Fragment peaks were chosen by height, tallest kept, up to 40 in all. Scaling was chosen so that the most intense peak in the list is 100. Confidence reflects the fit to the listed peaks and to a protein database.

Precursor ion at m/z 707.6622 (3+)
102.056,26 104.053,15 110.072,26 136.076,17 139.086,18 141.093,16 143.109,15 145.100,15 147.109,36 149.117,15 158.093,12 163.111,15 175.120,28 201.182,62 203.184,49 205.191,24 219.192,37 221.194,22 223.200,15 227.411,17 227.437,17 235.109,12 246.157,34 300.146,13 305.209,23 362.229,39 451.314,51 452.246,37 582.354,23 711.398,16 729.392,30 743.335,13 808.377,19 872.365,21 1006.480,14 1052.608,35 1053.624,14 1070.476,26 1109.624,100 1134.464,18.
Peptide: [iTRAQ8plex]-M[Oxidation]M[Oxidation]GSEFDFEEMK[iTRAQ8plex]
Certainty: 99%
Other possibilities: none close
Elemental formula: C77[13C]14H141N19[15N]2O30S3
Error: -3.7 ppm
Source protein: Rab GDP dissociation inhibitor (GDI2, A0A452G6U5)
Organism: Capra hircus
Residues the ladder does not order: M2-S4, F6-D7, F8-E9
Fragment annotation: 102.056: Imm-E, 104.053: Imm-M, 305.209: tag ion, 451.314: y1, 452.246: b1, 582.354: y2, 711.398: y3, 743.335: b4, 808.377: b5-CH4SO, 872.365: b5, 1070.476: b7-CH4SO, 1134.464: b7

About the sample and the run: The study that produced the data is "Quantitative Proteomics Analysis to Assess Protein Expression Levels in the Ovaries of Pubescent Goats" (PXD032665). The biological source of the sample is Capra hircus. Cleaved with trypsin. Mass spectrometer: Q Exactive HF.